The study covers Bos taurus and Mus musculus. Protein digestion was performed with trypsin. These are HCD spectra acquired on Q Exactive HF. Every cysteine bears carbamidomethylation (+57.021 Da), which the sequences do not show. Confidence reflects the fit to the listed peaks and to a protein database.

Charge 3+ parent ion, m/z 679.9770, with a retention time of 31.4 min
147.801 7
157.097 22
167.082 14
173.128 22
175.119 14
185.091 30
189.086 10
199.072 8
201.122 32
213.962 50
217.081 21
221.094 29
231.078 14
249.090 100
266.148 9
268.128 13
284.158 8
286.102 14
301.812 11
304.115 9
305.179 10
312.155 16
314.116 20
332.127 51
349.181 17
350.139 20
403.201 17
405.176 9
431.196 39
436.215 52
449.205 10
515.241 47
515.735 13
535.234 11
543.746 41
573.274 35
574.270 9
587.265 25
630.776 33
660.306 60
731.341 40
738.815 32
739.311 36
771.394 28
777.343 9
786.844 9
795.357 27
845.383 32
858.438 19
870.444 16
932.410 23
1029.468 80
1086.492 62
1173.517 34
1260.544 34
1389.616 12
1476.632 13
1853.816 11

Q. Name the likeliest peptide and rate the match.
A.
#1 M[+15.9949]TTVLSESSGPSNASHSSSR, 99%

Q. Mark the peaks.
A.
m/z 173.128: int TV-28
m/z 175.119: y1
m/z 185.091: b2-64
m/z 189.086: int SE-28
m/z 199.072: int SE-18
m/z 201.122: int TV
m/z 217.081: int SE
m/z 221.094: a2
m/z 231.078: b2-18
m/z 249.090: b2
m/z 286.102: int SES-18
m/z 304.115: int SES
m/z 332.127: b3-18
m/z 349.181: y3
m/z 350.139: b3
m/z 431.196: b4-18
m/z 436.215: y4
m/z 449.205: b4
m/z 515.241: y10^2
m/z 535.234: y11-17^2
m/z 543.746: y11^2
m/z 573.274: y5
m/z 587.265: y12^2
m/z 630.776: y13^2
m/z 660.306: y6
m/z 731.341: y7
m/z 738.815: y15^2
m/z 739.311: y15^2 isotope
m/z 786.844: y16-17^2
m/z 795.357: y16^2
m/z 845.383: y8
m/z 932.410: y9
m/z 1029.468: y10
m/z 1086.492: y11
m/z 1173.517: y12
m/z 1260.544: y13
m/z 1389.616: y14
m/z 1476.632: y15